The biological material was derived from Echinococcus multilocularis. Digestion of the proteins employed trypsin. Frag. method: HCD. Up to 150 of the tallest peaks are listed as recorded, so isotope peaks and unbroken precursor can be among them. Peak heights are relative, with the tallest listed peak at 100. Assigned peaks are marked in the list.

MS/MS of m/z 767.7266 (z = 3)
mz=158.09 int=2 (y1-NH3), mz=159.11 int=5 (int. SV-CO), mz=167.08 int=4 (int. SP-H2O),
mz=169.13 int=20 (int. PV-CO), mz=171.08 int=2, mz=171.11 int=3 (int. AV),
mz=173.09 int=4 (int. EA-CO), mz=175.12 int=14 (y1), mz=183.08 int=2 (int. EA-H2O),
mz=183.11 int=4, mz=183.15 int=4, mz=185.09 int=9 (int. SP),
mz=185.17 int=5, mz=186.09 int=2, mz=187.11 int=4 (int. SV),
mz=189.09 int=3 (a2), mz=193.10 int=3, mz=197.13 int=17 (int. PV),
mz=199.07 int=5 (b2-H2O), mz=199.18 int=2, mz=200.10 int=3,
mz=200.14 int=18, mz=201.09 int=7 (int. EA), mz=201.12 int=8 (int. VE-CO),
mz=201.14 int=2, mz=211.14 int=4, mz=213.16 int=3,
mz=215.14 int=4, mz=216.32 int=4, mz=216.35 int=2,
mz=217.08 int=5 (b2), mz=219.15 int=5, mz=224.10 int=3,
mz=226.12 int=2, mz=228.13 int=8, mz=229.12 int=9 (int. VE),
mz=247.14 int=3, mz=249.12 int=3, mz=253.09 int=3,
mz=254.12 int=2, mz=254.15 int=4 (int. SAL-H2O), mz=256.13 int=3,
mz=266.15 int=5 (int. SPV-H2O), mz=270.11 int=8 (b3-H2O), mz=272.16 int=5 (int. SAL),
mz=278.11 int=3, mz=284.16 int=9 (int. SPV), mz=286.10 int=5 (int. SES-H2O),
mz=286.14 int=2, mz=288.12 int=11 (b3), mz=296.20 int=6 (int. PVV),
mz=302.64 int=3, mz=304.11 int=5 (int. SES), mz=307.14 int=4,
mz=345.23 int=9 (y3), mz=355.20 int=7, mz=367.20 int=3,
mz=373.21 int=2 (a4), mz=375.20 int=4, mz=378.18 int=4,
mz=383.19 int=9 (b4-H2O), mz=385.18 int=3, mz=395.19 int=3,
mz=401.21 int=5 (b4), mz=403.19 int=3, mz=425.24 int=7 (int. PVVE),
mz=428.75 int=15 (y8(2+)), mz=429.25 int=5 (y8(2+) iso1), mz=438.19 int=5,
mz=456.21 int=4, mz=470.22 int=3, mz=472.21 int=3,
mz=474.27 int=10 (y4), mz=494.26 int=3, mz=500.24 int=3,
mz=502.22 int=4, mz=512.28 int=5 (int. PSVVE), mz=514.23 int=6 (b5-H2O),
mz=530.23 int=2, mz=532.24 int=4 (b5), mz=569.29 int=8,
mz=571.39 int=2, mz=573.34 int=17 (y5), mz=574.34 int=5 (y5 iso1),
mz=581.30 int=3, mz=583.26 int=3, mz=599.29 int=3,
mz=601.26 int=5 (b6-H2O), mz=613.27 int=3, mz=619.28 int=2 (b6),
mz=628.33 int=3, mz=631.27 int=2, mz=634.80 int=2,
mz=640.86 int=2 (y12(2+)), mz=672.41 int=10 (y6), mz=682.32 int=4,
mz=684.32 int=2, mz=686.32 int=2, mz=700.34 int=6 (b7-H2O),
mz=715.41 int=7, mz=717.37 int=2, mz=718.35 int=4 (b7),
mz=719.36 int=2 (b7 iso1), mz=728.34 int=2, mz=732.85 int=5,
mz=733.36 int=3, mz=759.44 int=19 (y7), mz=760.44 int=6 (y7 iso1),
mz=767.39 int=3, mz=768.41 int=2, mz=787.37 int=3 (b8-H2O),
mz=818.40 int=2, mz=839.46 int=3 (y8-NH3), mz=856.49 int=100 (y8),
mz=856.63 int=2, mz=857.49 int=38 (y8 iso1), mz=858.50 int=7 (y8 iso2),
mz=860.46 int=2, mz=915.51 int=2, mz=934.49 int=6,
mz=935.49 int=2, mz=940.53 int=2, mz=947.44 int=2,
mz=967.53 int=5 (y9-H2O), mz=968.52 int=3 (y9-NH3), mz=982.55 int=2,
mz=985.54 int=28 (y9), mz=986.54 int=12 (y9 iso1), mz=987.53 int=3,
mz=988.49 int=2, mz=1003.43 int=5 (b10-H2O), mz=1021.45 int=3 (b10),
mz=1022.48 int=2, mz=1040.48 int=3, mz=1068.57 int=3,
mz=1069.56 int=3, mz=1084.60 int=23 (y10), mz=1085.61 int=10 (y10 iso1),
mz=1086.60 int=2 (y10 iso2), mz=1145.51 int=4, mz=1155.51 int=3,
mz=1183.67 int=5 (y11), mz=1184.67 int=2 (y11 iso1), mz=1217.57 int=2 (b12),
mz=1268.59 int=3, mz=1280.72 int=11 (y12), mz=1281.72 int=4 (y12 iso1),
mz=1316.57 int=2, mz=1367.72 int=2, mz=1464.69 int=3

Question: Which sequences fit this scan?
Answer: ESALMSVSESPVVEPSVVEAVR
Confidence: near certain
Lower-ranked matches: nothing close

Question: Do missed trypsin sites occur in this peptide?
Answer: It has none.

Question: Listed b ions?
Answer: b2, b3, b4, b5, b6, b7, b10 and b12.

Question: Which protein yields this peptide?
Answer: Expressed protein (EmuJ_000990300, A0A068YFT6), residues 43 to 64.